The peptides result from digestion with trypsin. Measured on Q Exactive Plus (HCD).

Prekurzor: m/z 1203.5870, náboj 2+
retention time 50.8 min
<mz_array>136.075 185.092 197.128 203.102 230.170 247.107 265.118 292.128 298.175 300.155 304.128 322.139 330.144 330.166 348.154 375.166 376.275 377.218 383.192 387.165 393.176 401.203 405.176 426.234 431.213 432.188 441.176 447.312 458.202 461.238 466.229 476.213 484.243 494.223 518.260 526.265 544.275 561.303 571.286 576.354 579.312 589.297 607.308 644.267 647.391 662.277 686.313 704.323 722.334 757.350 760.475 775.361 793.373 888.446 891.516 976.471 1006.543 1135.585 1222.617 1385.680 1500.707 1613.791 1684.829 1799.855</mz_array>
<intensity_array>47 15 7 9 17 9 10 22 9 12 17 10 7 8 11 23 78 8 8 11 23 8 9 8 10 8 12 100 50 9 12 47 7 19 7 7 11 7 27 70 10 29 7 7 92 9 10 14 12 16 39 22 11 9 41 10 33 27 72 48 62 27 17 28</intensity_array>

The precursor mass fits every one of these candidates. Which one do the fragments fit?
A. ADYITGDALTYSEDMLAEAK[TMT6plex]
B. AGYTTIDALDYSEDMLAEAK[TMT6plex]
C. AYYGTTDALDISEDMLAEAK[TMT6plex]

Choice B, AGYTTIDALDYSEDMLAEAK[TMT6plex]. Matched b and y ions by option: 10 for A, 20 for B and 10 for C.

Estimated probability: 99%
What each peak is:
| m/z | ion |
|---|---|
| 376.275 | y1 |
| 447.312 | y2 |
| 576.354 | y3 |
| 647.391 | y4 |
| 760.475 | y5 |
| 891.516 | y6 |
| 1006.543 | y7 |
| 1135.585 | y8 |
| 1222.617 | y9 |
| 1385.680 | y10 |
| 1500.707 | y11 |
| 1613.791 | y12 |
| 1684.829 | y13 |
| 1799.855 | y14 |
| 292.128 | b3 |
| 393.176 | b4 |
| 494.223 | b5 |
| 607.308 | b6 |
| 722.334 | b7 |
| 793.373 | b8 |
| 375.166 | b4-H2O |
| 476.213 | b5-H2O |
| 589.297 | b6-H2O |
| 704.323 | b7-H2O |
| 775.361 | b8-H2O |
| 888.446 | b9-H2O |
| 466.229 | a5 |
| 579.312 | a6 |
| 185.092 | internal TT-H2O |
| 203.102 | internal TT |
| 247.107 | internal YT-H2O |
| 265.118 | internal YT |
| 300.155 | internal IDA |
| 304.128 | internal GYT-H2O |
| 322.139 | internal GYT |
| 330.166 | internal TID |
| 401.203 | internal TIDA |
| 431.213 | internal TTID |
| 136.075 | Imm-Y |
| 230.170 | tag ion |